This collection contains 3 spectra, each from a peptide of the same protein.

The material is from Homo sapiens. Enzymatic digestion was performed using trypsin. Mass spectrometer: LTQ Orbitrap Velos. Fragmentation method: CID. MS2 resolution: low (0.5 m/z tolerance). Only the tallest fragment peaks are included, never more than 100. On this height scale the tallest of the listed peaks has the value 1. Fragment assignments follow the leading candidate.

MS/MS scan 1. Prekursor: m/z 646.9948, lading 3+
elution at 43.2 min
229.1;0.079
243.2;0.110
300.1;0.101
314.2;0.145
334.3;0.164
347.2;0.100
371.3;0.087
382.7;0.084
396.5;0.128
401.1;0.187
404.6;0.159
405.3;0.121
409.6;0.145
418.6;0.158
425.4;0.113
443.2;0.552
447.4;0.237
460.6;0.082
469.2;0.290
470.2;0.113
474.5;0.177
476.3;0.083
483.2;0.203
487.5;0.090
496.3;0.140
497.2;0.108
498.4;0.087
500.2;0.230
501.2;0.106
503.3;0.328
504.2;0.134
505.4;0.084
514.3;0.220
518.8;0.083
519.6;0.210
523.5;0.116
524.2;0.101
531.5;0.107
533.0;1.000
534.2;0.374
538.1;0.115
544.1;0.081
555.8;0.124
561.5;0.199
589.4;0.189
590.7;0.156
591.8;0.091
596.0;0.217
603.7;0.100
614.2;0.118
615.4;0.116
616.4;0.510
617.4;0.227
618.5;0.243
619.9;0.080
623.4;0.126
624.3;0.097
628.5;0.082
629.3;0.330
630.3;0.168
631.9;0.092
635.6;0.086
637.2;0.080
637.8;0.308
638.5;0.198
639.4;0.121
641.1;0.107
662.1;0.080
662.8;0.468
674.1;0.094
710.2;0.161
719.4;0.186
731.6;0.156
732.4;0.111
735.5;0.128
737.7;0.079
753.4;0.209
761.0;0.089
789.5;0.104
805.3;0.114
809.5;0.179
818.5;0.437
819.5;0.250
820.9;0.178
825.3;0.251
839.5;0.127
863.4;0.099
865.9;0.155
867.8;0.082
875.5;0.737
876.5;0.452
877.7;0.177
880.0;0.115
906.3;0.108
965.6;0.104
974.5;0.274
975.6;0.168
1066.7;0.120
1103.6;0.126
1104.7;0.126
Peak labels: y_5 = 503.3; y_6 +L = 616.4; y_8 +SD = 818.5; y_9 +G = 875.5; y_10 +V = 974.5; y_17++ = 865.9; b_9 = 965.6; b_9++ = 483.2; b_10++ +V = 533.0; b_11++ +G = 561.5; b_13++ +SD = 662.1; b_11-H2O or y_11 = 1103.6; y_5 13C = 504.2; y_6 13C = 617.4; y_9 13C = 876.5; y_10 13C = 975.6
Call: HAGKETIVEVGSDLPDSGK (confidence 0.99)

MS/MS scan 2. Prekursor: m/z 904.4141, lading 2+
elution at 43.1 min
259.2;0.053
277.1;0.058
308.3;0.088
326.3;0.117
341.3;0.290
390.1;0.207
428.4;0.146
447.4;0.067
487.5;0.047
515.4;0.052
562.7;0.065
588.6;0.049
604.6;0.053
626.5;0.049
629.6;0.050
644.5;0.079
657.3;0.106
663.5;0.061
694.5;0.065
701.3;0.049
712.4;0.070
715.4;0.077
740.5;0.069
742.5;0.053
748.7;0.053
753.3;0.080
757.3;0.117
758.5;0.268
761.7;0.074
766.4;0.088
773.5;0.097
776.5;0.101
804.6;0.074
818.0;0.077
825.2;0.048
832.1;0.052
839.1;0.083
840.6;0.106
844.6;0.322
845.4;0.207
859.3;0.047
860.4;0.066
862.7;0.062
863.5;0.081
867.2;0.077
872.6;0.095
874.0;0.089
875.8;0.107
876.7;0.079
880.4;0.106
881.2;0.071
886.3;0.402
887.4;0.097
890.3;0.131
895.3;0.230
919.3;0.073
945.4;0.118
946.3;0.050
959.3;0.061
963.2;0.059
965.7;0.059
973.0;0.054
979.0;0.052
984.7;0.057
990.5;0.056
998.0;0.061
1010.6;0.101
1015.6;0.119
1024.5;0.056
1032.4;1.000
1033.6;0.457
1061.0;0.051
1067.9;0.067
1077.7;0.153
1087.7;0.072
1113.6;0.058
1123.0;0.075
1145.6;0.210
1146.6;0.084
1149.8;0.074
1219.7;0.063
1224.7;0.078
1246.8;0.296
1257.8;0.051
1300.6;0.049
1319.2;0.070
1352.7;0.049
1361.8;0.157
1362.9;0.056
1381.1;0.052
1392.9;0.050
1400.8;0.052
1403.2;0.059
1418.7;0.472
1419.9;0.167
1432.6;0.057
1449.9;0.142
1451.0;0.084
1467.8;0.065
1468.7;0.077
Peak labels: y_3 +PPK = 341.3; y_4 +S = 428.4; y_5 +S = 515.4; y_6 +E = 644.5; y_7 +E = 773.5; y_8 +A = 844.6; y_9 +T = 945.4; y_10 +S = 1032.4; y_11 +L = 1145.6; y_12 +T = 1246.8; y_13 +D = 1361.8; y_14 +G = 1418.7; y_15++ +I = 766.4; b_2 +M[Oxidation]E = 277.1; b_3 +I = 390.1; b_4 +G = 447.4; b_6 +DT = 663.5; b_7 +L = 776.5; b_8 +S = 863.5; b_14 = 1467.8; y_6-H2O = 626.5; y_10-NH3 = 1015.6; y_14-H2O = 1400.8; b_2-H2O = 259.2; b_7-H2O = 758.5; precursor-H2O++ = 895.3; y_9 13C = 946.3; y_10 13C = 1033.6; y_13 13C = 1362.9; y_14 13C = 1419.9
Call: M[Oxidation]EIGDTLSTAEESSPPK (confidence 0.99)

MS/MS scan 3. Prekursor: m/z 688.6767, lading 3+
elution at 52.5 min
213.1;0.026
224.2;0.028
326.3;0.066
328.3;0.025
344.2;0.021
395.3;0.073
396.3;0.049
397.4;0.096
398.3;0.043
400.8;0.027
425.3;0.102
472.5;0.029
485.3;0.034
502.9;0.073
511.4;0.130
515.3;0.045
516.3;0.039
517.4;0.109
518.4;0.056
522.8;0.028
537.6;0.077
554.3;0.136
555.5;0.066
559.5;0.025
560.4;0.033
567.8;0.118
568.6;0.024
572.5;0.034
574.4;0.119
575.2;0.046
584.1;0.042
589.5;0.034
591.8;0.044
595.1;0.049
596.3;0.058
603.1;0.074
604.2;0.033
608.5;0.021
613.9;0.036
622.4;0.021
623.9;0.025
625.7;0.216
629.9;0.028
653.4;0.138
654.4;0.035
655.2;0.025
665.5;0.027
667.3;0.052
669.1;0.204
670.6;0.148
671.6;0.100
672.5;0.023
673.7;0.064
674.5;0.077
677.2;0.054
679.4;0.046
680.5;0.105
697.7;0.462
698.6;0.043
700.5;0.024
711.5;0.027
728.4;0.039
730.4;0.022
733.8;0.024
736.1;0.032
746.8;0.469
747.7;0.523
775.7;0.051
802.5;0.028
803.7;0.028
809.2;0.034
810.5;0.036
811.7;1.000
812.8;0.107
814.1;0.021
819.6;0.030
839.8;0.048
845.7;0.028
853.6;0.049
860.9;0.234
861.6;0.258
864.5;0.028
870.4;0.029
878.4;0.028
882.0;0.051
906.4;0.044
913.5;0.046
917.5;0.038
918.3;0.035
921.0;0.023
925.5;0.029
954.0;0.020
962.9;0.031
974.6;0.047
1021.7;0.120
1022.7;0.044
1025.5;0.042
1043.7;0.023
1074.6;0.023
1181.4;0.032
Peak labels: y_5 = 537.6; y_6 +K = 665.5; y_10 = 1021.7; y_10++ = 511.4; y_11++ +L = 567.8; y_12++ +D = 625.7; y_13++ +S = 669.1; y_14++ +G = 697.7; y_15++ +V = 746.8; y_16++ +E = 811.7; y_17++ +V = 860.9; b_5 = 572.5; b_10 = 1043.7; b_6-H2O = 653.4; b_6-H2O 13C = 654.4; y_10 13C = 1022.7
Call: ETIVEVGSDLPDSGKGFASR (confidence 0.99)

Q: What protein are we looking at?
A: Histone-lysine N-methyltransferase SETD2 (SETD2, Q9BYW2).